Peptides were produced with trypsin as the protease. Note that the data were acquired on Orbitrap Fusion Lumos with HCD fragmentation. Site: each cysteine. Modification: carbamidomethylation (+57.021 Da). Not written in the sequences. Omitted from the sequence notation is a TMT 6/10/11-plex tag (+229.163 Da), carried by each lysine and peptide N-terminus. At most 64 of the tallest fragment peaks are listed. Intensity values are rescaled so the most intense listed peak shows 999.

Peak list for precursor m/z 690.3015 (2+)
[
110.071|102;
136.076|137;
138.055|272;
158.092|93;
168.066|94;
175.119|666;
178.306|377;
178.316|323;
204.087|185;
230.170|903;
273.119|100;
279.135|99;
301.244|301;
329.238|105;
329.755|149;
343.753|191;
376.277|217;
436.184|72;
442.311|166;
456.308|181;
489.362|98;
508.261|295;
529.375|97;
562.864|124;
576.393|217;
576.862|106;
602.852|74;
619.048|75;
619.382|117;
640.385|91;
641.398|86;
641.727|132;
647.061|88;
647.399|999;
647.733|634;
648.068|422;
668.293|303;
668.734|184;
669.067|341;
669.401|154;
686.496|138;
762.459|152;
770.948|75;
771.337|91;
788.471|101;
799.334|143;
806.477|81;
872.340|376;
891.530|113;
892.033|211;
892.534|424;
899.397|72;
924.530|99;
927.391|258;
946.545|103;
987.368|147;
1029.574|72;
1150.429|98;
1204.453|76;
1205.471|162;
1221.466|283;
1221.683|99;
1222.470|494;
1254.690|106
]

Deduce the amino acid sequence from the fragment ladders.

Converting the precursor at m/z 690.3015 (2+) to neutral mass gives 1378.588 Da.

y series read C-terminus first; origin at water plus a proton (19.018):
y1 175.119: +156.101 = R
y 872.340: +697.221 = an open gap
y 987.368: +115.028 = D
Last y -> MH+ (whole peptide): 392.23 = Y with the terminal +229.16

From a start of one proton (1.007), the b ions read from the N-terminal end:
b2 508.261: +507.254 = perhaps D + Y, or F + M, or M + M(+15.99), after taking off the terminal +229.16 (order unknown)
b3 668.293: +160.032 = C(+57.02)
b4 799.334: +131.041 = M
b5 927.391: +128.057 = Q
b7 1205.471: +278.080 = perhaps D + Y, or M + M(+15.99) (order unknown)
The last b ion falls 156.11 short of MH+ minus water, which corresponds to R

Putting the steps together: YDCMQ[278.080 Da]R. This is not a full sequence.

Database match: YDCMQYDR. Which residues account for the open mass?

278.080 = YD (calculated 278.090)
Total: 1378.585 Da calculated, 1378.588 Da from the precursor.

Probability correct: 0.99
Marked peaks: 136.076 is Imm-Y; 158.092 is y_1-NH3; 175.119 is y_1; 230.170 is intact tag; 273.119 is y_2-NH3; 436.184 is y_3-NH3; 508.261 is b_2; 668.293 is b_3; 771.337 is a_4; 799.334 is b_4; 872.340 is y_6; 899.397 is a_5; 927.391 is b_5; 987.368 is y_7; 1205.471 is b_7